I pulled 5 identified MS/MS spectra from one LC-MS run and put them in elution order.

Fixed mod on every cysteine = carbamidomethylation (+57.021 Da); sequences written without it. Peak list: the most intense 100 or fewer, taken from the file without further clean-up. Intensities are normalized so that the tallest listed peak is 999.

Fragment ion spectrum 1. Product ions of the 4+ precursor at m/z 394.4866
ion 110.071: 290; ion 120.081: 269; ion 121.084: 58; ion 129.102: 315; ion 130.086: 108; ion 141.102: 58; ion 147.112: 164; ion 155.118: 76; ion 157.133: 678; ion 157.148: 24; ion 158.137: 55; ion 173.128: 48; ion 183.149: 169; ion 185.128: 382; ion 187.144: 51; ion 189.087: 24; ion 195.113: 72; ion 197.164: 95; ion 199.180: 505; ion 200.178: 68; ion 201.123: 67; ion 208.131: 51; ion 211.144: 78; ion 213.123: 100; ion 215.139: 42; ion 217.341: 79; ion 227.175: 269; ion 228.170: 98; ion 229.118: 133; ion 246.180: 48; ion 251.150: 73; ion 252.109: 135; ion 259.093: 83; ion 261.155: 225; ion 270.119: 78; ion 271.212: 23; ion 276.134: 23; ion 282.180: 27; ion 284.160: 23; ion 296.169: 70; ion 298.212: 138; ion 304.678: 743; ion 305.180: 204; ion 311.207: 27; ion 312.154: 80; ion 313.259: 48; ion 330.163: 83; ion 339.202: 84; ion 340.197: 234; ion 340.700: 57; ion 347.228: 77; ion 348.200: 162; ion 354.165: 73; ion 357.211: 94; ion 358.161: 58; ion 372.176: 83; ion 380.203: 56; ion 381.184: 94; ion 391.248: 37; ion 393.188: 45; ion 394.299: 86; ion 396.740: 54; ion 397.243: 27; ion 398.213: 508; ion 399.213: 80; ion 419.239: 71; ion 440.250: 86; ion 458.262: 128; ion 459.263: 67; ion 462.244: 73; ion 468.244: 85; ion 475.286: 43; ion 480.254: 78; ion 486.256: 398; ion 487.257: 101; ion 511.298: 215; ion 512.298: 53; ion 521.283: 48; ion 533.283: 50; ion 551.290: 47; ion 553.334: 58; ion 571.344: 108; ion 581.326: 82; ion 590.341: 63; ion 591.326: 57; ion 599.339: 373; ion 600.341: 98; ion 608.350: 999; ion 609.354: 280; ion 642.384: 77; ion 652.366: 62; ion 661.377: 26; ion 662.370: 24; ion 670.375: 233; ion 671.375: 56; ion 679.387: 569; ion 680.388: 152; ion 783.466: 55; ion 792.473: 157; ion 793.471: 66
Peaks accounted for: y_1 147.112 | y_2 261.155 | y_3 398.213 | y_4 511.298 | y_5 608.350 | y_5++ 304.678 | y_6 679.387 | y_6++ 340.197 | y_7 792.473 | y_7++ 396.740 | b_2 228.170 | b_3 357.211 | b_4 486.256 | b_5 599.339 | b_6 670.375 | b_7 783.466 | y_1-H2O 129.102 | y_1-NH3 130.086 | y_3-H2O 380.203 | y_3-NH3 381.184 | y_5-NH3 591.326 | y_5-NH3++ 296.169 | b_2-NH3 211.144 | b_3-H2O 339.202 | b_4-H2O 468.244 | b_5-H2O 581.326 | b_6-H2O 652.366 | b_9-H2O++ 475.286 | a_2 200.178 | a_4 458.262 | a_5 571.344 | a_6 642.384 | int(LA-CO) 157.133 | int(LA) 185.128 | int(LL-CO) 199.180 | int(VE-CO) 201.123 | int(LL) 227.175 | int(VE) 229.118 | int(LH) 251.150 | int(HN) 252.109 | int(EE) 259.093 | int(LAP) 282.180 | int(LAL) 298.212 | int(PLH) 348.200 | int(EEL-H2O) 354.165 | int(VEE) 358.161 | int(EEL) 372.176 | int(APLH) 419.239 | int(PLHN) 462.244 | imm. H 110.071 | int(LA-CO) isotope 158.137 | y_5++ isotope 305.180 | y_6++ isotope 340.700 | y_7++ isotope 397.243 | y_3 isotope 399.213 | a_4 isotope 459.263 | b_4 isotope 487.257 | y_4 isotope 512.298 | b_5 isotope 600.341 | y_5 isotope 609.354 | b_6 isotope 671.375 | y_6 isotope 680.388 | y_7 isotope 793.471
Best hit: KVEELALLAPLHNK - 99%
Monoisotopic mass: 1573.9192 Da | Bond coverage: 12 of 13 | From protein: Acetate kinase (ackA, Q8DS57) | Protein positions: 111-124 | Taxon: Streptococcus mutans | Measured neutral mass: 1573.917 Da

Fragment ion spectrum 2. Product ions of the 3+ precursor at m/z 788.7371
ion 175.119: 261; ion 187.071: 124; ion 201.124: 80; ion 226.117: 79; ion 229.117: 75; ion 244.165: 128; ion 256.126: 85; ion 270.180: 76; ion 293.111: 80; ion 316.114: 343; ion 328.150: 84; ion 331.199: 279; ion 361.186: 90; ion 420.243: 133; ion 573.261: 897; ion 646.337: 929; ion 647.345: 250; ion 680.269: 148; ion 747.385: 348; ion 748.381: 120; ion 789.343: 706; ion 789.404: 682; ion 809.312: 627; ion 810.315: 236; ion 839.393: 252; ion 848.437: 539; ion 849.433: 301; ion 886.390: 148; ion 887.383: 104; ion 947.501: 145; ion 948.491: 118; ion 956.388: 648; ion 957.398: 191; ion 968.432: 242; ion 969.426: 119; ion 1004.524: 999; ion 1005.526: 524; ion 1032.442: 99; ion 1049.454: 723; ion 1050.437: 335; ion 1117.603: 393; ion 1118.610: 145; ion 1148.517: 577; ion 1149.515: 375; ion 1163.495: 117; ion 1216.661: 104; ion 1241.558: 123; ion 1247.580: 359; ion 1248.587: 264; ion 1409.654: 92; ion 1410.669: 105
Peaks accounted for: y_4 420.243 | y_6 646.337 | y_7 747.385 | y_8 848.437 | y_9 947.501 | y_10 1004.524 | y_11 1117.603 | y_12 1216.661 | b_8 886.390 | b_9 1049.454 | b_10 1148.517 | b_11 1247.580 | b_2-NH3 226.117 | int(VT) 201.124 | int(ID) 229.117 | int(VIG) 270.180 | int(EY) 293.111 | int(TPE) 328.150 | y_6 isotope 647.345 | y_10 isotope 1005.526 | y_11 isotope 1118.610 | b_10 isotope 1149.515 | b_11 isotope 1248.587
Best hit: NKNIDGDEYVVIGVTTPETATK - 90%
Monoisotopic mass: 2363.1856 Da | Bond coverage: 10 of 21 | From protein: 5'-nucleotidase C-terminal domain-containing protein (IGS65_002255, A0AAX1K3E7) | Protein positions: 232-253 | Taxon: Streptococcus mutans | Measured neutral mass: 2363.189 Da

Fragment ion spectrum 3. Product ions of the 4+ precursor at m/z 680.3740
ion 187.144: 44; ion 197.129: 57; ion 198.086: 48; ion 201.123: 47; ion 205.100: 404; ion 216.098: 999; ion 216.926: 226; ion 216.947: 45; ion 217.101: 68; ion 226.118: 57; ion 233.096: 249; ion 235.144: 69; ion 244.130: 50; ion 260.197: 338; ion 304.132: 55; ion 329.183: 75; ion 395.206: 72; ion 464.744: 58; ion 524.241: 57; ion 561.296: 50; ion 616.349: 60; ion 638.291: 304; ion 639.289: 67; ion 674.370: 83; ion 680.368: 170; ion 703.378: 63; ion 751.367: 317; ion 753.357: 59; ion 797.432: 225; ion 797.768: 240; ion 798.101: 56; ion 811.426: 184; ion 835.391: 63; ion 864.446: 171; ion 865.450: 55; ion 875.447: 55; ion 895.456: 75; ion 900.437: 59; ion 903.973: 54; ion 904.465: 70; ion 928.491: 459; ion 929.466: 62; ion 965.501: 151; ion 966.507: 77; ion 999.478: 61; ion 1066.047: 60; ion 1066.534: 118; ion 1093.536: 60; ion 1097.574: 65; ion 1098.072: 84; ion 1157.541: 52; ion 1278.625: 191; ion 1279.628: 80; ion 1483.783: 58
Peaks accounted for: y_2 260.197 | y_5 561.296 | y_6 674.370 | y_7 811.426 | y_19++ 1097.574 | y_21+++ 797.432 | b_2 216.098 | b_3 329.183 | y_15-NH3++ 875.447 | b_2-H2O 198.086 | prec++++ 680.368 | b_2 isotope 217.101 | y_21+++ isotope 797.768 | y_21+++ 2nd isotope 798.101 | y_19++ isotope 1098.072
Best hit: TNIPVGELKEKEQSQLIHLADDLK - 90%
Monoisotopic mass: 2717.4600 Da | Bond coverage: 7 of 23 | From protein: ATP-dependent Clp protease ATP-binding subunit (IGS65_005135, A0AAX1JZI0) | Protein positions: 427-450 | Taxon: Streptococcus mutans | Measured neutral mass: 2717.467 Da
Further peaks fit a co-eluting peptide: TMATIDKNAQTLLNEYGR (3+, m/z 680.34): b_2 233.096 | b_3 304.132 | y_3 395.206 | y_5 638.291 | y_6 751.367 | y_8 965.501

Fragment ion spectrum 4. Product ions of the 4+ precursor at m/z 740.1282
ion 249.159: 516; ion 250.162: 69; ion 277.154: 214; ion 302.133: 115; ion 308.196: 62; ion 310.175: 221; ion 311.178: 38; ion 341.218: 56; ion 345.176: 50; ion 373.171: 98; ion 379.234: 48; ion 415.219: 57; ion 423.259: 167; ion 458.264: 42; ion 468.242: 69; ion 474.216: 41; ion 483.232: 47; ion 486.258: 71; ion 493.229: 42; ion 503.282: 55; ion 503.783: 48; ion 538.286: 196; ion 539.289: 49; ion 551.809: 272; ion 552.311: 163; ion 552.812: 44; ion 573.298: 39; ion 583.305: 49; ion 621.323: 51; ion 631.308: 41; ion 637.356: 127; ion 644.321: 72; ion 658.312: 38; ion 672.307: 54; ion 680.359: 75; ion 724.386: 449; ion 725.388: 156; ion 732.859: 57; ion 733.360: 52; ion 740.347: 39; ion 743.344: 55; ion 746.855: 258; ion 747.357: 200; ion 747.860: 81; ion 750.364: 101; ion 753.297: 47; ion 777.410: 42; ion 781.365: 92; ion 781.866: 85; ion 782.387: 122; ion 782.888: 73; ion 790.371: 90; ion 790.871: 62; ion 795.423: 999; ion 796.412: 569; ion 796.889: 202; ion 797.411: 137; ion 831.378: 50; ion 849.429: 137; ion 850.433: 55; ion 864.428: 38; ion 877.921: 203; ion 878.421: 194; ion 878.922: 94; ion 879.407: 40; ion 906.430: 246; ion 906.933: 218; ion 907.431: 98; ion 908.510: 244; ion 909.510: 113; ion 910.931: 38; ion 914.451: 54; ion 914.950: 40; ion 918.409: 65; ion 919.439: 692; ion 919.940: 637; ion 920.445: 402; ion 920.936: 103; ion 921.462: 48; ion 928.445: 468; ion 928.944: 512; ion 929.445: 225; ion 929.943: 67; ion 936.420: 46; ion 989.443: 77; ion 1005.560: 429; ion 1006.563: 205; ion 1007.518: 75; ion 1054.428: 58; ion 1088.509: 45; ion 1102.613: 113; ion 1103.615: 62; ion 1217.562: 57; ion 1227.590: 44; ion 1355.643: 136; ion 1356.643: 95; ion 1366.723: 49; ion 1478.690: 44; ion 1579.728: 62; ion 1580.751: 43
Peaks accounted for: y_2 310.175 | y_3 423.259 | y_4 538.286 | y_5 637.356 | y_6 724.386 | y_7 795.423 | y_8 908.510 | y_9 1005.560 | y_9++ 503.282 | y_10 1102.613 | y_10++ 551.809 | y_12 1366.723 | b_2 277.154 | b_4 493.229 | b_5 621.323 | b_6 750.364 | b_7 849.429 | b_11 1227.590 | b_12 1355.643 | b_13++ 746.855 | b_15++ 877.921 | b_16++ 928.445 | y_7-H2O 777.410 | b_16-H2O++ 919.439 | a_2 249.159 | int(SVD) 302.133 | int(PPI) 308.196 | int(TDK) 345.176 | int(DKE) 373.171 | int(PPIA) 379.234 | int(SVDL) 415.219 | int(TDKE) 474.216 | int(PIASVD) 583.305 | a_2 isotope 250.162 | y_2 isotope 311.178 | y_9++ isotope 503.783 | y_4 isotope 539.289 | y_10++ isotope 552.311 | y_10++ 2nd isotope 552.812 | y_6 isotope 725.388 | b_13++ isotope 747.357 | b_13++ 2nd isotope 747.860 | b_7 isotope 850.433 | b_15++ isotope 878.421 | b_15++ 2nd isotope 878.922 | y_8 isotope 909.510 | b_16-H2O++ isotope 919.940 | b_16-H2O++ 2nd isotope 920.445 | b_16++ isotope 928.944 | b_16++ 2nd isotope 929.445 | b_16++ 3rd isotope 929.943 | y_9 isotope 1006.563 | y_10 isotope 1103.615 | b_12 isotope 1356.643
Best hit: YITDKEVASGYQHVYTPPIASVDLYK - 99%
Monoisotopic mass: 2956.4858 Da | Bond coverage: 19 of 25 | From protein: Threonine--tRNA ligase (thrS, Q8DT12) | Protein positions: 280-305 | Taxon: Streptococcus mutans | Measured neutral mass: 2956.484 Da

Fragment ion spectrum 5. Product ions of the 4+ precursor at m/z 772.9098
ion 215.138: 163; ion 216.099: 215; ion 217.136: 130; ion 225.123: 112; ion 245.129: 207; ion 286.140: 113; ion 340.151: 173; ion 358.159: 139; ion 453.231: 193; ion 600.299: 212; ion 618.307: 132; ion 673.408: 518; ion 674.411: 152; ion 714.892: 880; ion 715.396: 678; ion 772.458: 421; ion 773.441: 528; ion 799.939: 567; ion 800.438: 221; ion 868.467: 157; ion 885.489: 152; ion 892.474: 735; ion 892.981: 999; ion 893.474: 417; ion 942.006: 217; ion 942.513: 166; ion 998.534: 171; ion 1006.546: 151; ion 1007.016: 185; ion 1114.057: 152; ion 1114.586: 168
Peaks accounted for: y_6 673.408 | y_8 885.489 | y_12++ 714.892 | y_14++ 799.939 | y_16++ 892.474 | y_17++ 942.006 | y_18++ 1006.546 | b_3 358.159 | b_5 618.307 | y_8-NH3 868.467 | b_2-H2O 225.123 | b_3-H2O 340.151 | b_4-H2O 453.231 | b_5-H2O 600.299 | a_2 215.138 | int(SQ) 216.099 | int(MI-CO) 217.136 | int(MI) 245.129 | int(EVG) 286.140 | y_6 isotope 674.411 | y_12++ isotope 715.396 | y_14++ isotope 800.438 | y_16++ isotope 892.981 | y_17++ isotope 942.513
Best hit: ELDLFMISQEVGQGLPFWLPDGATIRR - 90%
Monoisotopic mass: 3087.5852 Da | Bond coverage: 9 of 26 | From protein: Threonine--tRNA ligase (thrS, Q8DT12) | Protein positions: 249-275 | Taxon: Streptococcus mutans | Measured neutral mass: 3087.610 Da

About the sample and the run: The material is from Streptococcus mutans serotype C. Experimental condition: material: cytoplasmic membrane; medium: Terleckyj defined medium; genotype: srtA deletion. The peptides result from digestion with trypsin. Instrument for these spectra: Q Exactive HF.